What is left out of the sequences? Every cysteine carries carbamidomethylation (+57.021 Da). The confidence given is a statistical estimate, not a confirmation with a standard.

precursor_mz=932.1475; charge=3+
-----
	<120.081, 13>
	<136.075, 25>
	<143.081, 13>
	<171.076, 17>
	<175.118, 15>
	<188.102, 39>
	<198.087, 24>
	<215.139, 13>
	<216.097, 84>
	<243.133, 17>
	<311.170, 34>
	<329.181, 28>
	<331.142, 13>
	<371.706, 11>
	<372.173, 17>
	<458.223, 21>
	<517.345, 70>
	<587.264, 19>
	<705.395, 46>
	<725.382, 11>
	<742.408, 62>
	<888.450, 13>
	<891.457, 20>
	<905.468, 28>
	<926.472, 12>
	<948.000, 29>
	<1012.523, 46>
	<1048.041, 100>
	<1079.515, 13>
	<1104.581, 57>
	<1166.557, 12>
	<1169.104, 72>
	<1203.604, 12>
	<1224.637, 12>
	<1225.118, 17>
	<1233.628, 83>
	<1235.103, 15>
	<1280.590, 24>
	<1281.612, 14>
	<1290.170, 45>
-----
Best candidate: NTLEEIAELQEDIRHLEEDLRTK (high, 90%)
Mods: none; Molecular formula: C118H196N34O44; Precursor mass error: +2.2 ppm; Explained intensity: 73%; Backbone bonds with an ion: 10 of 22; Source protein: Tektin-2 (TEKT2, Q9UIF3); Location: 285-307; Measured neutral mass: 2793.421 Da
Peak labels: 517.35 y4; 705.40 y11 2+; 891.46 y14 2+; 948.00 y15 2+; 1012.52 y16 2+; 1048.04 y17 2+; 1104.58 y18 2+; 1169.10 y19 2+; 1233.63 y20 2+; 1290.17 y21 2+; 216.10 b2; 329.18 b3; 458.22 b4; 587.26 b5; 1225.12 y20-NH3 2+; 198.09 b2-H2O; 311.17 b3-H2O; 188.10 a2; 926.47 p-NH3 3+; 215.14 internal-TL; 243.13 internal-LE; 372.17 internal-LEE

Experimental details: Sample organism: Homo sapiens. Sample details: material: ejaculated spermatozoa. The protease used was trypsin. MS2 fragmentation method: HCD.